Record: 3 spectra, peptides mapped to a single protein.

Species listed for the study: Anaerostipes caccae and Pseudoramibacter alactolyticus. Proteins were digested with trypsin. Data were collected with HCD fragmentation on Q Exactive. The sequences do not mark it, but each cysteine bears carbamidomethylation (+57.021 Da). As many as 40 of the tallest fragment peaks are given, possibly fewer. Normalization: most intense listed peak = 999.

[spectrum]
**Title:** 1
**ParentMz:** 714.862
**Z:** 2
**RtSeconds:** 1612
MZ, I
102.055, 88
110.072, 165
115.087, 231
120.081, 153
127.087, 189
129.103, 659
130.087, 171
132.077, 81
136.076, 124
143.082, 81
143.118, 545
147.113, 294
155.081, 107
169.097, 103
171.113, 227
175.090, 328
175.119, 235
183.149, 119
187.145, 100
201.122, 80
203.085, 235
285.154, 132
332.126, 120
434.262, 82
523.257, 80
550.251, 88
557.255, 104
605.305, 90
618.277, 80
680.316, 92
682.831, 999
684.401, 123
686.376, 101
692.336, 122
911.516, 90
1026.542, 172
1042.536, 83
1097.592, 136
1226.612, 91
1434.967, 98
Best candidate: AMEADGGIHLSSLK 99%
Peak identities: 102.055 imm E | 110.072 imm H | 129.103 y1-H2O | 130.087 y1-NH3 | 147.113 y1 | 175.090 a2 | 203.085 b2 | 332.126 b3 | 434.262 y4 | 605.305 y12-NH3 2+ | 684.401 y6 | 911.516 y9 | 1026.542 y10 | 1097.592 y11

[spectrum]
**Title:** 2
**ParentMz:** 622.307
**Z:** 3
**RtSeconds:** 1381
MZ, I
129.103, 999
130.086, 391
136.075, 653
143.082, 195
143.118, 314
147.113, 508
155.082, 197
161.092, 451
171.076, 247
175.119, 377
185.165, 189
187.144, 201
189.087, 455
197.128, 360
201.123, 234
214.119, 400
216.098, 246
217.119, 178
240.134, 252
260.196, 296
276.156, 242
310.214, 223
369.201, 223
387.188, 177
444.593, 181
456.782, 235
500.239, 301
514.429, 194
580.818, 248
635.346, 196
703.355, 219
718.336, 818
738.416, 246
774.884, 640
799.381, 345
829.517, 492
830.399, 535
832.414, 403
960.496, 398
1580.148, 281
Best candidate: TSQLCDSLKEQGLEEK 99%
Peak identities: 129.103 y1-H2O | 130.086 y1-NH3 | 147.113 y1 | 161.092 a2 | 171.076 b2-H2O | 189.087 b2 | 201.123 internal-SL | 216.098 internal-SQ | 276.156 y2 | 387.188 y3-H2O | 580.818 y10 2+ | 703.355 y6 | 718.336 y12 2+ | 774.884 y13 2+ | 830.399 y14-NH3 2+ | 832.414 y7 | 960.496 y8

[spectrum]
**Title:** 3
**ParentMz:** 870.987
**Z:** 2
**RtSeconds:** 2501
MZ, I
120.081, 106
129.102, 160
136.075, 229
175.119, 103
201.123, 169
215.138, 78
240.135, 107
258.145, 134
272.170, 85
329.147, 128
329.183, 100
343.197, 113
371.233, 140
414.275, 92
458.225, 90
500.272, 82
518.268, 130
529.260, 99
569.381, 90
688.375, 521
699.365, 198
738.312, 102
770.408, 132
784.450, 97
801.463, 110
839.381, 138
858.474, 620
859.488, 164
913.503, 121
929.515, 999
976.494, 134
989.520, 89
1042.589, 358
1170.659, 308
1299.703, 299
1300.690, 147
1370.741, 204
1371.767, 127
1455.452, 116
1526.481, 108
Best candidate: IGVTAEQIAGIGITNQR 99%
Peak identities: 175.119 y1 | 201.123 internal-VT | 215.138 internal-IT | 240.135 internal-GVT-H2O | 258.145 internal-GVT | 329.147 internal-AEQ | 329.183 internal-ITN | 371.233 b4 | 518.268 y4 | 688.375 y6 | 699.365 b7 | 801.463 y7 | 858.474 y8 | 929.515 y9 | 1042.589 y10 | 1170.659 y11 | 1299.703 y12 | 1370.741 y13

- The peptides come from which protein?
  Glycerol kinase (glpK, B0MEE8, Anaerostipes caccae).

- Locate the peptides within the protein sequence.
  IGVTAEQIAGIGITNQR (66-82), TSQLCDSLKEQGLEEK (107-122), AMEADGGIHLSSLK (392-405).

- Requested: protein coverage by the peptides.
  Of the 498 residues in the protein, the peptides cover 47, or 9%.